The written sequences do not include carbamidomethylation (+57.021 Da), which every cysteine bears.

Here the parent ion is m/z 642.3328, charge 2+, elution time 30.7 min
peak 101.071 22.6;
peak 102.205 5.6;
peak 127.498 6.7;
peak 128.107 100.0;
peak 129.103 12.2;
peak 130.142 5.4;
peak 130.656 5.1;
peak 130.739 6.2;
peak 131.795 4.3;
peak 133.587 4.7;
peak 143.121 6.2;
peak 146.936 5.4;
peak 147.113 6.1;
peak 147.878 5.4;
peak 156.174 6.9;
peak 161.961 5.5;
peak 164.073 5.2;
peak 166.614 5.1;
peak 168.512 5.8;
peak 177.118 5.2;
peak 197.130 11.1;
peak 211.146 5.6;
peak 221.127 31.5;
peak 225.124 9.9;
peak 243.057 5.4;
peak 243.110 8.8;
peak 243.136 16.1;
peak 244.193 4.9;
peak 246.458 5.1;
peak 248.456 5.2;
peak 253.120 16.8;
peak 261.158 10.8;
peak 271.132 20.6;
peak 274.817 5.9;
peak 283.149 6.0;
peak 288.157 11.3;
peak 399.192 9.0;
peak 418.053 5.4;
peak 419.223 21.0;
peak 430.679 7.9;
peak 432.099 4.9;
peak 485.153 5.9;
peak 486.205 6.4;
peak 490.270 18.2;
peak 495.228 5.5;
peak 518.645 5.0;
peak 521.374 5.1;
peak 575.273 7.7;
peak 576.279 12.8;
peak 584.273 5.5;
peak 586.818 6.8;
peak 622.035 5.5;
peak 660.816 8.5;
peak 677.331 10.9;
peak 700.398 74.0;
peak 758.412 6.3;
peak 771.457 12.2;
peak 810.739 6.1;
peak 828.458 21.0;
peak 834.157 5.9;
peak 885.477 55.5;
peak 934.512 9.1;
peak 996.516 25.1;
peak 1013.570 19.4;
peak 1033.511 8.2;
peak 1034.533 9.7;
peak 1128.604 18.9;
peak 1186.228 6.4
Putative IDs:
#1 [Acetyl]-LDQGGAPLAGTNK - 0.99
Modified residues: acetylation on the N-terminus
Elemental formula: C54H90N16O20
Calculated monoisotopic mass: 1282.6517 Da
Error: -0.5 ppm
Matched intensity: 54%
Backbone bonds with an ion: 8 of 12
From protein: Fructose-bisphosphate aldolase B (ALDOB, P05062)
Order taken from the database: L1-D2, G5-A6, P7-L8, G10-T11
Annotation:
128.11 a1
700.40 y7
885.48 y10
996.52 y11-17
101.07 Imm-Q
828.46 y9
419.22 y4
271.13 b2
490.27 y5
253.12 b2-18
243.14 a2
129.10 y1-18
261.16 y2
399.19 b3
243.11 internal-QGG
147.11 y1
211.15 internal-PL
584.27 b6
495.23 b5-18

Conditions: Sample origin: Homo sapiens. Enzyme used for proteolysis: trypsin. The data were collected using HCD fragmentation.